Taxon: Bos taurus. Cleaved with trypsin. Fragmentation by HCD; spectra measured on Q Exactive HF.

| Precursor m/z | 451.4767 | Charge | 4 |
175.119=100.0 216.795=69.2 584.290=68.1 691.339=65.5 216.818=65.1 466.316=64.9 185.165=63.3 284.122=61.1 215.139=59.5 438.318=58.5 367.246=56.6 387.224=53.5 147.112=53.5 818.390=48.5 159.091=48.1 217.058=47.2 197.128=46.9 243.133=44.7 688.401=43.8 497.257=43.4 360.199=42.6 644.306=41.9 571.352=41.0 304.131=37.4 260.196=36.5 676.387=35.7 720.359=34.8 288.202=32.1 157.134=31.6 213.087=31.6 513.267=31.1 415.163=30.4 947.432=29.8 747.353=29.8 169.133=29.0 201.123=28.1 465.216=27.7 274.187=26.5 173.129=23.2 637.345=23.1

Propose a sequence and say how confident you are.
TKPADMVIEAYSHGQR 0.99

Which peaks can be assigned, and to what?
175.12 = y1 | 284.12 = int PAD | 360.20 = y3 | 415.16 = int PADM | 465.22 = y8-H2O++ | 497.26 = y4 | 513.27 = b5 | 584.29 = y5 | 644.31 = b6 | 747.35 = y6 | 818.39 = y7 | 947.43 = y8

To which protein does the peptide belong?
Pyridoxal phosphate homeostasis protein (PLPBP, Q3T0G5), residues 48 to 63.

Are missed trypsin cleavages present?
There are none.

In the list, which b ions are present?
b5 and b6.

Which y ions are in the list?
y1, y3, y4, y5, y6, y7 and y8.